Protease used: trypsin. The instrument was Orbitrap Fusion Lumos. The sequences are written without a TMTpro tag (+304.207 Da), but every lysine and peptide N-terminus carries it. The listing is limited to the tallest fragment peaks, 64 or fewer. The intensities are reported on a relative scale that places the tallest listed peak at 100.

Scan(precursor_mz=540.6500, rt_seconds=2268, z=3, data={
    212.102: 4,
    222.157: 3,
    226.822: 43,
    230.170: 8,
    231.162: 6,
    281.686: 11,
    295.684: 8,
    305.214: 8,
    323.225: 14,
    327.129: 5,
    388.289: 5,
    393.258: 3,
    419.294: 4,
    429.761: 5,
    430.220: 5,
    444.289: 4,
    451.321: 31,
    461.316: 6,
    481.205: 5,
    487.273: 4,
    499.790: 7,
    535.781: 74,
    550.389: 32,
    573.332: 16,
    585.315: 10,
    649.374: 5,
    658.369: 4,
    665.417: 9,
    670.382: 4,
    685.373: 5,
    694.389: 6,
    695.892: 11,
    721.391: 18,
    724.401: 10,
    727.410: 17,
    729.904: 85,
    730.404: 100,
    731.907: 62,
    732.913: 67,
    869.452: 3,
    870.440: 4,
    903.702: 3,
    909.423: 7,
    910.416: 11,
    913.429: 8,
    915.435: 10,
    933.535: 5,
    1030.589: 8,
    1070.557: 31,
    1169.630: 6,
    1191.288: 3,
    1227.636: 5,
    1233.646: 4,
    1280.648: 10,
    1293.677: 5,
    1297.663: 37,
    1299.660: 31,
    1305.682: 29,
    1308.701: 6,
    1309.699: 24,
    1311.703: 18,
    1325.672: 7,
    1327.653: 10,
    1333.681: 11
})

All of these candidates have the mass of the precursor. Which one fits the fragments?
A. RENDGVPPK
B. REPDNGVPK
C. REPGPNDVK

C fits best.

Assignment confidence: 99%
Interpreted peaks: 451.32: y(1); 550.39: y(2); 665.42: y(3); 933.54: y(6); 1030.59: y(7); 461.32: b(1); 231.16: b(1)^2; 295.68: b(2)^2; 1070.56: b(7); 535.78: b(7)^2; 1169.63: b(8); 585.32: b(8)^2; 573.33: b(2)-17; 670.38: b(3)-17; 727.41: b(4)-17; 327.13: int(PND); 481.21: int(PGPND); 305.21: intact tag